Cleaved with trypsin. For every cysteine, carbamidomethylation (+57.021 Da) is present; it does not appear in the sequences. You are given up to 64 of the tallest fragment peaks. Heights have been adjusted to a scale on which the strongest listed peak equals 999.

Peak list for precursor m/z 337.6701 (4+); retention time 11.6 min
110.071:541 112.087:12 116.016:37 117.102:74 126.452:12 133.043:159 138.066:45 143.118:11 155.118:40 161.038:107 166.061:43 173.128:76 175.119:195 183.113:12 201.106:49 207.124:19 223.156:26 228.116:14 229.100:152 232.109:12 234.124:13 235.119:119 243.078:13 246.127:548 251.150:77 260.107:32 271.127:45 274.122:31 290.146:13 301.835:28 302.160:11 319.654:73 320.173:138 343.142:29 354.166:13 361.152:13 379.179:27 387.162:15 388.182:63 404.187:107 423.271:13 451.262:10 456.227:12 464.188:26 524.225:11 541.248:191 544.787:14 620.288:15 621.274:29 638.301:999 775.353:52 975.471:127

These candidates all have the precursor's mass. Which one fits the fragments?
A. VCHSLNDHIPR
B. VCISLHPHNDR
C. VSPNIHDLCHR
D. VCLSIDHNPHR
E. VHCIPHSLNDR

VCISLHPHNDR, listed as B. b and y ions matched: 3 for A, 12 for B, 1 for C, 6 for D and 3 for E.

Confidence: near certain, 99%
What each peak is: 110.07 immonium H; 112.09 immonium R-NH3; 133.04 immonium C(cam); 175.12 y1; 207.12 int HP-CO; 223.16 int LH-CO; 232.11 a2; 235.12 int HP; 246.13 int CI-CO; 251.15 int LH; 260.11 b2; 271.13 y4^2; 274.12 int CI; 290.15 y2; 319.65 y5^2; 343.14 int CIS-H2O; 361.15 int CIS; 379.18 y6-H2O^2; 387.16 y3-NH3; 388.18 y6^2; 404.19 y3; 464.19 int PHND; 524.23 y4-NH3; 541.25 y4; 544.79 y9^2; 620.29 y5-H2O; 621.27 y5-NH3; 638.30 y5; 775.35 y6; 975.47 y8